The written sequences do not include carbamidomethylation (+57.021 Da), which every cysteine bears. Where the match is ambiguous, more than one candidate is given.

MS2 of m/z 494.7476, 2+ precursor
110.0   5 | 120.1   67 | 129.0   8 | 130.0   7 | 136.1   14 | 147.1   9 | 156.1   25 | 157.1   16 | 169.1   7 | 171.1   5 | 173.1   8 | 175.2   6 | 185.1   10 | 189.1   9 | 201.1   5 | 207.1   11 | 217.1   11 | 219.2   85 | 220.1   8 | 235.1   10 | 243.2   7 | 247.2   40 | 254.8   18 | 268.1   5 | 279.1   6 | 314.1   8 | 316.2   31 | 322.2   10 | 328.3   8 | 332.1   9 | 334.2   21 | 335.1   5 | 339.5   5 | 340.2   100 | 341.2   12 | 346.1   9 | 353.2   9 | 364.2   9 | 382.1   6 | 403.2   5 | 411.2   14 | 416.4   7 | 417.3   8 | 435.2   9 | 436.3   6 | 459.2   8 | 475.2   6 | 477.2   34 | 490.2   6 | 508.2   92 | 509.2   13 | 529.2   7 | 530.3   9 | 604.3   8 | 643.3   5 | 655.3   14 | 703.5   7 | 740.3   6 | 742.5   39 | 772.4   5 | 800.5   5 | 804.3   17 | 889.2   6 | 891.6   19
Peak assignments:
340.2,y3
508.2,y5
219.2,a2
120.1,immonium F
247.2,b2
742.5,y7
316.2,b3-H2O
156.1,y1
334.2,b3
254.8,y5++
655.3,y6
411.2,y4
509.2,y5 iso1
322.2,y3-H2O
328.3,y6++
243.2,y2
490.2,y5-H2O
110.0,immonium H
Best match: VFSFPAPSH (0.99)
Formula: C48H65N11O12
Mass error: -0.8 ppm
Share of listed intensity explained: 59%
Bonds covered: 7 of 8
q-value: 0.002
Protein: Testis-expressed protein 264 (TEX264, Q9Y6I9)
Location: 122-130
Taxon: Homo sapiens
Measured neutral mass: 987.481 Da

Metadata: Species listed for the study: Homo sapiens and Human coronavirus OC43. The sample: strain: HEK293; material: cells. Protein cleavage by trypsin. These are HCD spectra acquired on Orbitrap Fusion Lumos. Fragment tolerance: 0.5 m/z.